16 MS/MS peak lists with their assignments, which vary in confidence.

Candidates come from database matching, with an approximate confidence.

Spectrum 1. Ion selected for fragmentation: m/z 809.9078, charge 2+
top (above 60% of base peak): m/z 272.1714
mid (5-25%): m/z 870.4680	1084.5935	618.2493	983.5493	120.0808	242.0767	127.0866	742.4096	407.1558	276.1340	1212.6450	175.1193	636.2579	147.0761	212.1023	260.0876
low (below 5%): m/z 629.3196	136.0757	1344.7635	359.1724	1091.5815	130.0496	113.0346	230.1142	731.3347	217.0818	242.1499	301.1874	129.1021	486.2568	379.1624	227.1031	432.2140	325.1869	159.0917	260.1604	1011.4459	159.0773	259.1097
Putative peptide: [Carbamyl]-SEFQTIQLEIDPR
Confidence: 90%
Lower-ranked matches: none
Modifications: carbamylation on the N-terminus
Bonds covered: 9 of 12
Assignments:
| m/z | ion |
|---|---|
| 175.1193 | y1+ |
| 272.1714 | y2+ |
| 629.3196 | y5+ |
| 742.4096 | y6+ |
| 870.4680 | y7+ |
| 983.5493 | y8+ |
| 1084.5935 | y9+ |
| 1212.6450 | y10+ |
| 260.0876 | b2+ |
| 407.1558 | b3+ |
| 636.2579 | b5+ |
| 242.0767 | b2-H2O+ |
| 618.2493 | b5-H2O+ |
| 731.3347 | b6-H2O+ |
| 379.1624 | a3+ |
| 212.1023 | int QT-H2O |
| 230.1142 | int QT |
| 242.1499 | int IQ |
| 276.1340 | int FQ |
| 120.0808 | immonium F |

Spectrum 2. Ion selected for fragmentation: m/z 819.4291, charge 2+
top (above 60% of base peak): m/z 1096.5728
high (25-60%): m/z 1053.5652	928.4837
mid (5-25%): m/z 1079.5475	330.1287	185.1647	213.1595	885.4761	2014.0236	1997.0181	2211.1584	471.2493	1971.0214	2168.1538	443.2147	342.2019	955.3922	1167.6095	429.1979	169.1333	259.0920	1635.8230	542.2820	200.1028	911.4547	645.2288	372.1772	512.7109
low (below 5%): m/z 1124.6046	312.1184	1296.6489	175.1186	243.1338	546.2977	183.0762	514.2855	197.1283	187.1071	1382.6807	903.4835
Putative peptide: VIEEAPAPGIDEK[Carbamyl]AR
Confidence: 90%
Lower-ranked matches: none
Modifications: carbamylation on K13
Bonds covered: 7 of 14
Assignments:
| m/z | ion |
|---|---|
| 175.1186 | y1+ |
| 546.2977 | y4+ |
| 928.4837 | y8+ |
| 1096.5728 | y10+ |
| 1167.6095 | y11+ |
| 1296.6489 | y12+ |
| 213.1595 | b2+ |
| 342.2019 | b3+ |
| 471.2493 | b4+ |
| 542.2820 | b5+ |
| 911.4547 | y8-NH3+ |
| 1079.5475 | y10-NH3+ |
| 185.1647 | a2+ |
| 514.2855 | a5+ |
| 243.1338 | int IE |
| 259.0920 | int EE |
| 312.1184 | int EEA-H2O |
| 330.1287 | int EEA |
| 372.1772 | int IEE |
| 443.2147 | int IEEA |

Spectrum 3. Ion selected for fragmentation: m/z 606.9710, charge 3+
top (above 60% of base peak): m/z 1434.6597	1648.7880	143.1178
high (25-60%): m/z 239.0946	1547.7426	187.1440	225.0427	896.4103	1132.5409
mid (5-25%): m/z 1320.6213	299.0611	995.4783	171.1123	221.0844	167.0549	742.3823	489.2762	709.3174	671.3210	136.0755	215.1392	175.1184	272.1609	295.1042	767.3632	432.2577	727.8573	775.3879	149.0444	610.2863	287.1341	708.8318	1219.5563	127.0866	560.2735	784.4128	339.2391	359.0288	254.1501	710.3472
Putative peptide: GITINTSHVE[Carbamidomethyl]YDSAVR
Confidence: 35%
Lower-ranked matches: GITINTSHVEYD[Carbamidomethyl]SAVR (prob. 30%)
Same sequence; the site is what is uncertain.
Assignments for the leading candidate:
| m/z | ion |
|---|---|
| 175.1184 | y1+ |
| 432.2577 | y4+ |
| 710.3472 | y6+ |
| 896.4103 | y7+ |
| 995.4783 | y8+ |
| 1132.5409 | y9+ |
| 1219.5563 | y10+ |
| 610.2863 | y10++ |
| 1320.6213 | y11+ |
| 1434.6597 | y12+ |
| 1547.7426 | y13+ |
| 1648.7880 | y14+ |
| 171.1123 | b2+ |
| 272.1609 | b3+ |
| 708.8318 | y12-H2O++ |
| 709.3174 | y12-NH3++ |
| 254.1501 | b3-H2O+ |
| 143.1178 | a2+ |
| 187.1440 | int IT-CO |
| 215.1392 | int IT |
| 136.0755 | immonium Y |

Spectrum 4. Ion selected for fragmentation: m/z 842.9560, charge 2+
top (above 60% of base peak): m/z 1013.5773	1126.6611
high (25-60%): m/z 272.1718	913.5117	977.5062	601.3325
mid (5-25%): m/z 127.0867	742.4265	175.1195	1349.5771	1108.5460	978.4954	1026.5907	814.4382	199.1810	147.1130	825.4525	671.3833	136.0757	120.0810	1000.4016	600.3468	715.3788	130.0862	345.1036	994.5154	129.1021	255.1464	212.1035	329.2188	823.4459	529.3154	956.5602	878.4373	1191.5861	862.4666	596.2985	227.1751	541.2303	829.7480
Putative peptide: ENGASVLGLTAAGSPLAR as its M+1 isotope
Confidence: 90%
Lower-ranked matches: none
Modifications: none
Bonds covered: 7 of 17
Assignments:
| m/z | ion |
|---|---|
| 175.1195 | y1+ |
| 600.3468 | y6+ |
| 671.3833 | y7+ |
| 742.4265 | y8+ |
| 956.5602 | y10+ |
| 1013.5773 | y11+ |
| 1126.6611 | y12+ |
| 825.4525 | y9-H2O+ |
| 541.2303 | b6-NH3+ |
| 823.4459 | b9-H2O+ |

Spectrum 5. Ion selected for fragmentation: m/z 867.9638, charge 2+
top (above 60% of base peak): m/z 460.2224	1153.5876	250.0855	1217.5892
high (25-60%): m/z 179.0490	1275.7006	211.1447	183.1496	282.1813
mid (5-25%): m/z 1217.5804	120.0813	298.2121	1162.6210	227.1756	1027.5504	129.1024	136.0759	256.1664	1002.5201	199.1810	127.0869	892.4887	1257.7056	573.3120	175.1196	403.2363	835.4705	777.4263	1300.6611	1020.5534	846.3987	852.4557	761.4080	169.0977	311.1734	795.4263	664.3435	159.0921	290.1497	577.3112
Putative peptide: AAIGAGPGSLGPVNLPIAC[Carbamidomethyl]
Confidence: 90%
Lower-ranked matches: none
Modifications: carbamidomethylation on C19
Bonds covered: 7 of 18
Assignments:
| m/z | ion |
|---|---|
| 179.0490 | y1+ |
| 250.0855 | y2+ |
| 460.2224 | y4+ |
| 573.3120 | y5+ |
| 256.1664 | b3+ |
| 795.4263 | b10+ |
| 852.4557 | b11+ |
| 1162.6210 | b14+ |
| 1275.7006 | b15+ |
| 577.3112 | b8-H2O+ |
| 664.3435 | b9-H2O+ |
| 777.4263 | b10-H2O+ |
| 1257.7056 | b15-H2O+ |
| 183.1496 | int LP-CO |
| 211.1447 | int LP |
| 282.1813 | int PIA |
| 311.1734 | int PVN |

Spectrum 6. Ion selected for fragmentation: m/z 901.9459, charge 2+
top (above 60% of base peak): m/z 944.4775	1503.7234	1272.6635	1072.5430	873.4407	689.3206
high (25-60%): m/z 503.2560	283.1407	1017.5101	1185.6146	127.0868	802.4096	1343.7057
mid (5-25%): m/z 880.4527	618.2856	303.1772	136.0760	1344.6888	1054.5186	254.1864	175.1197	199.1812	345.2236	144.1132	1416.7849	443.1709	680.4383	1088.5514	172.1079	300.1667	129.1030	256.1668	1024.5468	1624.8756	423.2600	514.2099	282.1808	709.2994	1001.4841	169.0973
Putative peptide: [Carbamyl]-KQC[Carbamidomethyl]ASLQAAIADAEQR
Confidence: 55%
Lower-ranked matches: K[Carbamyl]QC[Carbamidomethyl]ASLQAAIADAEQR (prob. 30%)
Same sequence; the site is what is uncertain.
Assignments for the leading candidate:
| m/z | ion |
|---|---|
| 175.1197 | y1+ |
| 303.1772 | y2+ |
| 503.2560 | y4+ |
| 618.2856 | y5+ |
| 689.3206 | y6+ |
| 802.4096 | y7+ |
| 873.4407 | y8+ |
| 944.4775 | y9+ |
| 1072.5430 | y10+ |
| 1272.6635 | y12+ |
| 1343.7057 | y13+ |
| 1503.7234 | y14+ |
| 172.1079 | b1+ |
| 300.1667 | b2+ |
| 1001.4841 | b9+ |
| 1185.6146 | b11+ |
| 1054.5186 | y10-H2O+ |
| 283.1407 | b2-NH3+ |
| 443.1709 | b3-NH3+ |
| 514.2099 | b4-NH3+ |
| 144.1132 | a1+ |
| 256.1668 | int AAI |

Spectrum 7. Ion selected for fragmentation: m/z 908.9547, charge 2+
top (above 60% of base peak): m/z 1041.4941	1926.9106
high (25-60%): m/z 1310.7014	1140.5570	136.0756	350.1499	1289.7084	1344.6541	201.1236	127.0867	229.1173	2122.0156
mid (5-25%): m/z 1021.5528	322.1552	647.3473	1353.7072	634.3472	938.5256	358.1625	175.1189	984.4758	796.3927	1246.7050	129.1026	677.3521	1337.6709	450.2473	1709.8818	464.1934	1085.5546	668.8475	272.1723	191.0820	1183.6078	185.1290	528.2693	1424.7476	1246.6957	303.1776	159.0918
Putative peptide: DIELGFVGSTGSVAYSGR as its M+2 isotope
Confidence: 99%
Lower-ranked matches: none
Modifications: none
Bonds covered: 9 of 17
Assignments:
| m/z | ion |
|---|---|
| 175.1189 | y1+ |
| 796.3927 | y8+ |
| 984.4758 | y10+ |
| 1041.4941 | y11+ |
| 1140.5570 | y12+ |
| 1344.6541 | y14+ |
| 229.1173 | b2+ |
| 358.1625 | b3+ |
| 528.2693 | b5+ |
| 201.1236 | a2+ |
| 136.0756 | immonium Y |

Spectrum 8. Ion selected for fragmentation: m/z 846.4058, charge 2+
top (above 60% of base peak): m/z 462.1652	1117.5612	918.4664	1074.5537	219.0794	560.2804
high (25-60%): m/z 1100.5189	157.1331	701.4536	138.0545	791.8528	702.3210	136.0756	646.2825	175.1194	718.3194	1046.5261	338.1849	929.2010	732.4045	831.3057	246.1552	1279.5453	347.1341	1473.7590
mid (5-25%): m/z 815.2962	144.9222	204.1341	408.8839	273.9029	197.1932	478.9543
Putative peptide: AM[Oxidation]QDIAQGEGDLTK[Carbamyl]R
Confidence: 85%
Lower-ranked matches: none
Modifications: oxidation on M2 and carbamylation on K14
Bonds covered: 8 of 14
Assignments:
| m/z | ion |
|---|---|
| 175.1194 | y1+ |
| 732.4045 | y6+ |
| 918.4664 | y8+ |
| 1046.5261 | y9+ |
| 1117.5612 | y10+ |
| 219.0794 | b2+ |
| 347.1341 | b3+ |
| 462.1652 | b4+ |
| 646.2825 | b6+ |

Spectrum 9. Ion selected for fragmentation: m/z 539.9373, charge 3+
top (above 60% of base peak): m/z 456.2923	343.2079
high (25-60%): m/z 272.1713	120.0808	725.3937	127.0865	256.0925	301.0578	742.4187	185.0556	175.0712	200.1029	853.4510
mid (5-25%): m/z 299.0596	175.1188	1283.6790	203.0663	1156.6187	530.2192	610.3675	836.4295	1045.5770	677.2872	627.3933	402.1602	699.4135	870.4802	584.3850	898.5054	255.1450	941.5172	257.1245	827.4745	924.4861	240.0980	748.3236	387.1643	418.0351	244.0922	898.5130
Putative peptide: DSAQQFAQDK[Carbamyl]LAPR
Confidence: 90%
Lower-ranked matches: none
Modifications: carbamylation on K10
Bonds covered: 11 of 13
Assignments:
| m/z | ion |
|---|---|
| 175.1188 | y1+ |
| 272.1713 | y2+ |
| 343.2079 | y3+ |
| 456.2923 | y4+ |
| 627.3933 | y5+ |
| 742.4187 | y6+ |
| 870.4802 | y7+ |
| 941.5172 | y8+ |
| 203.0663 | b2+ |
| 402.1602 | b4+ |
| 530.2192 | b5+ |
| 677.2872 | b6+ |
| 748.3236 | b7+ |
| 255.1450 | y2-NH3+ |
| 610.3675 | y5-NH3+ |
| 725.3937 | y6-NH3+ |
| 853.4510 | y7-NH3+ |
| 924.4861 | y8-NH3+ |
| 185.0556 | b2-H2O+ |
| 256.0925 | b3-H2O+ |
| 175.0712 | a2+ |
| 200.1029 | int AQ |
| 244.0922 | int QD |
| 257.1245 | int QQ |
| 120.0808 | immonium F |

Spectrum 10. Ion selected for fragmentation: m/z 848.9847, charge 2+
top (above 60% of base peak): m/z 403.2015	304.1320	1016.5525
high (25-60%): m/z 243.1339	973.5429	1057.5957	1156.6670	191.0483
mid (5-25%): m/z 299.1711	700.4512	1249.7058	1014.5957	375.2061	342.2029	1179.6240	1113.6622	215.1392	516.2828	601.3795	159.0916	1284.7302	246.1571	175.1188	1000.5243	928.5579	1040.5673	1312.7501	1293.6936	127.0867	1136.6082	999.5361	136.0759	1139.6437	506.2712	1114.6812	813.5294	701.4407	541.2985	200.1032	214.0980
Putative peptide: IEVAQVEDIVAK[Carbamyl]IAR
Confidence: 90%
Lower-ranked matches: none
Modifications: carbamylation on K12
Bonds covered: 11 of 14
Assignments:
| m/z | ion |
|---|---|
| 175.1188 | y1+ |
| 246.1571 | y2+ |
| 601.3795 | y5+ |
| 700.4512 | y6+ |
| 813.5294 | y7+ |
| 928.5579 | y8+ |
| 1057.5957 | y9+ |
| 1156.6670 | y10+ |
| 1284.7302 | y11+ |
| 243.1339 | b2+ |
| 342.2029 | b3+ |
| 541.2985 | b5+ |
| 1040.5673 | y9-NH3+ |
| 1139.6437 | y10-NH3+ |
| 215.1392 | a2+ |
| 299.1711 | int VAQ |

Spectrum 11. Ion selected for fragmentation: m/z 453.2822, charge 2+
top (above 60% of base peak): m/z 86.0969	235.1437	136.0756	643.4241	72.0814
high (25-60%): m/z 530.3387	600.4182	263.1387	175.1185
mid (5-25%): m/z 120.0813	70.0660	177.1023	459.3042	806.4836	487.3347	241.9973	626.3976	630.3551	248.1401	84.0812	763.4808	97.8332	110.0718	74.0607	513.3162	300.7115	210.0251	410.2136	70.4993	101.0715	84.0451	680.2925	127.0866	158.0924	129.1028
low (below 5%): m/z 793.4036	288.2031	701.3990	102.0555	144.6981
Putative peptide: VYLAIK[Carbamyl]R
Confidence: 90%
Lower-ranked matches: none
Modifications: carbamylation on K6
Bonds covered: 5 of 6
Assignments:
| m/z | ion |
|---|---|
| 175.1185 | y1+ |
| 459.3042 | y3+ |
| 530.3387 | y4+ |
| 643.4241 | y5+ |
| 806.4836 | y6+ |
| 263.1387 | b2+ |
| 158.0924 | y1-NH3+ |
| 513.3162 | y4-NH3+ |
| 626.3976 | y5-NH3+ |
| 235.1437 | a2+ |
| 72.0814 | immonium V |
| 86.0969 | immonium L/I |
| 136.0756 | immonium Y |

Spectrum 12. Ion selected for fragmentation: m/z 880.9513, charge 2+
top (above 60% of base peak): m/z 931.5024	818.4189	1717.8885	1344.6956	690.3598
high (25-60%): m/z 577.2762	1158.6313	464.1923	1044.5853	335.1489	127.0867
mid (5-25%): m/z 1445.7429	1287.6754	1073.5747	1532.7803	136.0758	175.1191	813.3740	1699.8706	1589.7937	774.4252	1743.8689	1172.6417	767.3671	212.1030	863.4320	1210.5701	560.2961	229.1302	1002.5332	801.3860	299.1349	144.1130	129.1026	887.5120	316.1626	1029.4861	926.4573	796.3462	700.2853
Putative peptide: K[Carbamyl]GSTGENLLQLLEC[Carbamidomethyl]R
Confidence: 50%
Lower-ranked matches: [Carbamyl]-KGSTGENLLQLLEC[Carbamidomethyl]R (prob. 40%)
Same sequence; the site is what is uncertain.
Assignments for the leading candidate:
| m/z | ion |
|---|---|
| 175.1191 | y1+ |
| 335.1489 | y2+ |
| 464.1923 | y3+ |
| 577.2762 | y4+ |
| 690.3598 | y5+ |
| 818.4189 | y6+ |
| 931.5024 | y7+ |
| 1044.5853 | y8+ |
| 1158.6313 | y9+ |
| 1287.6754 | y10+ |
| 1344.6956 | y11+ |
| 1445.7429 | y12+ |
| 1532.7803 | y13+ |
| 1589.7937 | y14+ |
| 229.1302 | b2+ |
| 316.1626 | b3+ |
| 801.3860 | y6-NH3+ |
| 212.1030 | b2-NH3+ |
| 299.1349 | b3-NH3+ |
| 700.2853 | b7-NH3+ |
| 813.3740 | b8-NH3+ |
| 926.4573 | b9-NH3+ |
| 144.1130 | a1+ |

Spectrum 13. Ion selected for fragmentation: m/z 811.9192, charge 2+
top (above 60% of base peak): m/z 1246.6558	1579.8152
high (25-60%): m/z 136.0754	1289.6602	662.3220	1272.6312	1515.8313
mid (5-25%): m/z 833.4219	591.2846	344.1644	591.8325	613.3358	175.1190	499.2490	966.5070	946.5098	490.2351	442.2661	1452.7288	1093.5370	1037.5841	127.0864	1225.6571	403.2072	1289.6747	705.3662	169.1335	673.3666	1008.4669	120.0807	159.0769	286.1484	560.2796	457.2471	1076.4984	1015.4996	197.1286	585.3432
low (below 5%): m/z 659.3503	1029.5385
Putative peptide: IGYPVM[Oxidation]LK[Carbamyl]ATSGGGGR
Confidence: 90%
Lower-ranked matches: none
Modifications: oxidation on M6 and carbamylation on K8
Bonds covered: 10 of 15
Assignments:
| m/z | ion |
|---|---|
| 175.1190 | y1+ |
| 403.2072 | y5+ |
| 490.2351 | y6+ |
| 591.2846 | y7+ |
| 662.3220 | y8+ |
| 833.4219 | y9+ |
| 946.5098 | y10+ |
| 1093.5370 | y11+ |
| 1289.6602 | y13+ |
| 1452.7288 | y14+ |
| 1029.5385 | y11-CH4SO+ |
| 1225.6571 | y13-CH4SO+ |
| 1272.6312 | y13-NH3+ |
| 613.3358 | b6-CH4SO+ |
| 169.1335 | int PV-CO |
| 197.1286 | int PV |
| 344.1644 | int PVM[Oxidation] |
| 457.2471 | int PVM[Oxidation]L |
| 136.0754 | immonium Y |

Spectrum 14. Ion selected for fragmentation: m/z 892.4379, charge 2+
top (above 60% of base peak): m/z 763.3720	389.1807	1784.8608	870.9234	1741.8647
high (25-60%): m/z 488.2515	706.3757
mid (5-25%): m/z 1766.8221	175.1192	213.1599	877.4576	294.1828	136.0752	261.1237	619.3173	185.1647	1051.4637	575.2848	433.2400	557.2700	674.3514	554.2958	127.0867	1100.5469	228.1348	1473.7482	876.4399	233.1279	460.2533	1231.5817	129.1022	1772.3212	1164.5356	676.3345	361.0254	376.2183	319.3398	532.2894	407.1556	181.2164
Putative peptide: LVFSGDLGNTC[Carbamidomethyl]SPLM[Oxidation]R as its M+1 isotope
Confidence: 80%
Lower-ranked matches: none
Assignments:
| m/z | ion |
|---|---|
| 175.1192 | y1+ |
| 532.2894 | y4+ |
| 1051.4637 | y9+ |
| 213.1599 | b2+ |
| 1164.5356 | b11+ |
| 1100.5469 | y10-CH4SO+ |
| 185.1647 | a2+ |

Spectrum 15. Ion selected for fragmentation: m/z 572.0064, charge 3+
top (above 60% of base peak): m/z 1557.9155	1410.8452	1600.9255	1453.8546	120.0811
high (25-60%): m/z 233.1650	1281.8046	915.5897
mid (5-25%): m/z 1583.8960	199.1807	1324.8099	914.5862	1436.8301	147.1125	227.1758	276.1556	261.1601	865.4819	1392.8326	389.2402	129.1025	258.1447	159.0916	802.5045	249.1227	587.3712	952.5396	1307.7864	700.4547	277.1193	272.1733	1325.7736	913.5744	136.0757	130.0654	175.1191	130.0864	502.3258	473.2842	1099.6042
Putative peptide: IFEIRPVK[Carbamyl]WLLEK
Confidence: 85%
Lower-ranked matches: none
Modifications: carbamylation on K8
Bonds covered: 7 of 12
Assignments:
| m/z | ion |
|---|---|
| 147.1125 | y1+ |
| 276.1556 | y2+ |
| 389.2402 | y3+ |
| 502.3258 | y4+ |
| 1324.8099 | y10+ |
| 1453.8546 | y11+ |
| 1600.9255 | y12+ |
| 261.1601 | b2+ |
| 1325.7736 | b10+ |
| 129.1025 | y1-H2O+ |
| 130.0864 | y1-NH3+ |
| 258.1447 | y2-H2O+ |
| 1436.8301 | y11-NH3+ |
| 1583.8960 | y12-NH3+ |
| 233.1650 | a2+ |
| 199.1807 | int LL-CO |
| 227.1758 | int LL |
| 249.1227 | int FE-CO |
| 277.1193 | int FE |
| 120.0811 | immonium F |
| 159.0916 | immonium W |

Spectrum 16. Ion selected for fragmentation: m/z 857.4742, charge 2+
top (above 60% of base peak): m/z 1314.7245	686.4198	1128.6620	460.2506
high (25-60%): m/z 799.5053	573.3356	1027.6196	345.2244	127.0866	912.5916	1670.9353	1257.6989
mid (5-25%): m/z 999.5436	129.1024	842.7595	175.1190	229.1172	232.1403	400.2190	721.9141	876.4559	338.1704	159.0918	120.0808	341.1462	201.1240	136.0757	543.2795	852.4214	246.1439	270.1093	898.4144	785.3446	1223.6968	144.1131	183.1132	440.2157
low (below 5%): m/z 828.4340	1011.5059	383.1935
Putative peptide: LDK[Carbamyl]GETDLILIDLGR
Confidence: 85%
Lower-ranked matches: none
Modifications: carbamylation on K3
Bonds covered: 13 of 14
Assignments:
| m/z | ion |
|---|---|
| 175.1190 | y1+ |
| 232.1403 | y2+ |
| 345.2244 | y3+ |
| 460.2506 | y4+ |
| 573.3356 | y5+ |
| 686.4198 | y6+ |
| 799.5053 | y7+ |
| 912.5916 | y8+ |
| 1027.6196 | y9+ |
| 1128.6620 | y10+ |
| 1257.6989 | y11+ |
| 1314.7245 | y12+ |
| 229.1172 | b2+ |
| 400.2190 | b3+ |
| 383.1935 | b3-NH3+ |
| 440.2157 | b4-NH3+ |
| 898.4144 | b8-NH3+ |
| 1011.5059 | b9-NH3+ |
| 201.1240 | a2+ |

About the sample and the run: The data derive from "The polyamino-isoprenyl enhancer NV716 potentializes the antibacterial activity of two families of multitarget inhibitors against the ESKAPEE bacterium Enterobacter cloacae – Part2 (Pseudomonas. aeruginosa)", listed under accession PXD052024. Species of origin: Pseudomonas aeruginosa BWHPSA046. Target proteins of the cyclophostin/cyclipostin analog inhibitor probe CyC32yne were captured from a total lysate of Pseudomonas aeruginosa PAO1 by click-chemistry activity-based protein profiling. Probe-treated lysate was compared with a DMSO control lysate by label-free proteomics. Peptides were produced with trypsin as the protease. Measurements were performed with Q Exactive Plus as the instrument. Fragment m/z values are singly charged equivalents where a charge could be assigned, and as recorded otherwise.